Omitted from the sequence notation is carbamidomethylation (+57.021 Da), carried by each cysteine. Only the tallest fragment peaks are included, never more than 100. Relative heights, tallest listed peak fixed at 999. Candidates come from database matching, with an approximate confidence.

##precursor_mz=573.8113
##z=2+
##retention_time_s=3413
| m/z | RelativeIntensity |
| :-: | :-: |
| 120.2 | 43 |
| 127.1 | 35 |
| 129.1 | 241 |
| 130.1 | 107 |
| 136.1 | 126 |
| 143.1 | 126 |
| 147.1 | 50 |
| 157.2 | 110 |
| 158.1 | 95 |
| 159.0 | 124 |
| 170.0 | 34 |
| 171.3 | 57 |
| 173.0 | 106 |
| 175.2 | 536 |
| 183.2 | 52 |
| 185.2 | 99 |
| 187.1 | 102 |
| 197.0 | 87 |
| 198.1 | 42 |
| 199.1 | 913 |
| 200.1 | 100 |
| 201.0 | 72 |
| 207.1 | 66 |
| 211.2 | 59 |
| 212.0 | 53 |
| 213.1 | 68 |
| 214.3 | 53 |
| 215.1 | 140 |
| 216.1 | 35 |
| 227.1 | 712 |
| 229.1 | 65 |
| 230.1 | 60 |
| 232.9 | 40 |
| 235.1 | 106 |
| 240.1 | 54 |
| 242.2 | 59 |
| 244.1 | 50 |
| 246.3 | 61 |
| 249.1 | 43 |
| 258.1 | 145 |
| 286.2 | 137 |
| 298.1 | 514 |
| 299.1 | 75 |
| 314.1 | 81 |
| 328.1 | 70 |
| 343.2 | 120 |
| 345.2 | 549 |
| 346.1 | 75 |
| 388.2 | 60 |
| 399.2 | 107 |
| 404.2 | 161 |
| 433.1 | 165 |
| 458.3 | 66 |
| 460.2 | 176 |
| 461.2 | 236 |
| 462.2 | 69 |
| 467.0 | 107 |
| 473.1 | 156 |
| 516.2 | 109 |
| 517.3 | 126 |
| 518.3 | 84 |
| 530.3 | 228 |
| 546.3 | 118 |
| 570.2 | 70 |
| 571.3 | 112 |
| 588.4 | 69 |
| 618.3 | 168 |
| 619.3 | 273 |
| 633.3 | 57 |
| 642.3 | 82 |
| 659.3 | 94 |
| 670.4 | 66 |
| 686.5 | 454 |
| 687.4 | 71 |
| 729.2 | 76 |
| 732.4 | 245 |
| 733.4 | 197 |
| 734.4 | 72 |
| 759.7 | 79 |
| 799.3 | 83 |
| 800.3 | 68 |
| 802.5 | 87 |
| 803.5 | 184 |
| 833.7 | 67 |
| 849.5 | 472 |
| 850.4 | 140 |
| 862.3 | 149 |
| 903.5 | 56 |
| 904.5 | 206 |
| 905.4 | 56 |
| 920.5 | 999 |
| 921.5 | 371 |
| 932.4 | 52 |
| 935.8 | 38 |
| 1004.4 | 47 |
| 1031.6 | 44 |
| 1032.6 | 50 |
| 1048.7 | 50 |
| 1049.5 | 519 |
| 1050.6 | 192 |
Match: PEAYIIDAVR (0.99)
Formula: C52H83N13O16; Theoretical neutral mass: 1145.6081 Da; Precursor mass error: -0.0 ppm; Bonds covered: 7 of 9; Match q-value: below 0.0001; Protein: Acetyl-CoA acetyltransferase (MSMEG_6008, A0R4Z5); Location: 2-11; Protein's organism: Mycolicibacterium smegmatis; Measured neutral mass: 1145.608 Da
Peak assignments: 920.5 -> y8; 199.1 -> a2; 227.1 -> b2; 345.2 -> y3; 175.2 -> y1; 1049.5 -> y9; 298.1 -> b3; 849.5 -> y7; 686.5 -> y6; 921.5 -> y8 M+1; 461.2 -> b4; 1050.6 -> y9 M+1; 460.2 -> y4; 433.1 -> a4; 850.4 -> y7 M+1; 136.1 -> imm(Y); 546.3 -> a5; 157.2 -> y1-18; 659.3 -> a6; 802.5 -> b7; 687.4 -> b6; 462.2 -> b4 M+1; 903.5 -> y8-17; 1032.6 -> y9-17; 1031.6 -> y9-18

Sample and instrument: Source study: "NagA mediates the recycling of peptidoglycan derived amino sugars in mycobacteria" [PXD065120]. The biological source of the sample is Mycolicibacterium smegmatis. Protein cleavage by trypsin. Data were collected on Orbitrap Fusion. MS2 resolution: low (0.5 m/z tolerance).